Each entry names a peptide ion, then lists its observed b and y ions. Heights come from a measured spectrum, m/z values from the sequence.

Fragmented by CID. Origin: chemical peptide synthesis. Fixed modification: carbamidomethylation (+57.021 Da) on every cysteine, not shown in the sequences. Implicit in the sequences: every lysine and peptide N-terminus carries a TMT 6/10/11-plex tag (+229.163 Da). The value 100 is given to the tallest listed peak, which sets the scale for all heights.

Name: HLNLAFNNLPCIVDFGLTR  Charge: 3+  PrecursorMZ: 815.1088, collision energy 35
354.224 1 b4++
389.251 2 y3
446.272 4 y4
463.276 2 b6++
520.298 6 b7++
577.319 15 b8++
589.305 40 y10++
593.341 6 y5
594.356 3 b3
633.861 100 b9++
645.847 4 y11++
682.388 2 b10++
707.440 2 b4
708.367 8 y6
759.890 2 y13++
762.403 2 b11++
778.477 5 b5
807.436 5 y7
868.479 7 b13++
868.943 3 y15++
920.520 3 y8
925.546 6 b6
925.993 5 b14++
999.527 8 b15++
1028.038 2 b16++
1039.589 2 b7
1080.551 3 y9
1084.580 4 b17++
1135.104 3 b18++
1153.632 1 b8
1177.603 48 y10
1266.716 14 b9
1290.688 2 y11

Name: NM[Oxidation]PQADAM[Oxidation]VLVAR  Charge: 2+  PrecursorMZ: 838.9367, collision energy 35
344.213 8 b1
345.224 2 y3
458.309 1 y4
491.249 10 b2
557.377 2 y5
775.449 100 y7
787.397 3 b5
890.476 3 y8
902.424 26 b6
961.514 1 y9
973.461 2 b7
1120.496 1 b8
1186.625 12 y11
1219.565 1 b9
1332.649 1 b10
1333.660 3 y12
1431.717 1 b11
1502.754 2 b12

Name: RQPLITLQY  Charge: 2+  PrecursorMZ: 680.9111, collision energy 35
310.140 3 y2
362.737 3 b4++
386.271 3 b1
419.279 6 b5++
469.803 12 b6++
514.330 4 b2
526.345 19 b7++
590.374 100 b8++
637.356 1 y5
724.467 4 b4
837.551 14 b5
847.492 2 y7
938.598 5 b6
1051.682 15 b7
1179.741 1 b8

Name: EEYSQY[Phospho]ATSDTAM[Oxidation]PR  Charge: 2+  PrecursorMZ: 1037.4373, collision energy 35
359.213 18 b1
419.207 5 y3
447.703 1 y8++
483.221 6 y9++
488.255 43 b2
490.244 9 y4
591.292 62 y5
651.319 49 b3
668.766 2 y11++
706.319 7 y6
738.351 24 b4
793.351 12 y7
858.335 3 y14++
866.409 25 b5
894.399 16 y8
965.436 89 y9
1109.439 21 b6
1180.476 18 b7
1208.465 13 y10
1281.524 9 b8
1336.524 2 y11
1368.556 4 b9
1423.556 28 y12
1483.583 100 b10
1584.630 5 b11
1586.619 21 y13
1655.668 9 b12
1715.662 2 y14
1802.703 17 b13
1899.756 2 b14

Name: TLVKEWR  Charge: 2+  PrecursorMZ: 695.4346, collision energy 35
331.218 8 b1
361.198 89 y2
424.253 1 y4++
444.302 9 b2
450.818 3 b4++
473.787 3 y5++
490.241 4 y3
515.339 14 b5++
530.329 4 y6++
543.370 9 b3
608.379 15 b6++
847.499 9 y4
900.628 10 b4
946.567 8 y5
1029.671 100 b5
1059.651 15 y6
1215.750 18 b6

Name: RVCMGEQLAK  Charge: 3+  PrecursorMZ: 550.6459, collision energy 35
193.639 1 b1++
224.160 2 y2++
280.702 2 y3++
323.189 4 b3++
344.731 6 y4++
376.276 45 y1
386.271 5 b1
388.709 6 b4++
409.253 2 y5++
417.220 15 b5++
447.313 88 y2
481.741 100 b6++
503.284 3 y7++
545.770 40 b7++
560.397 43 y3
583.299 2 y8++
602.312 60 b8++
637.831 24 b9++
645.370 16 b3
688.456 19 y4
776.411 2 b4
817.498 4 y5
833.432 3 b5
874.520 4 y6
962.475 12 b6
1005.560 1 y7
1090.533 9 b7
1203.618 1 b8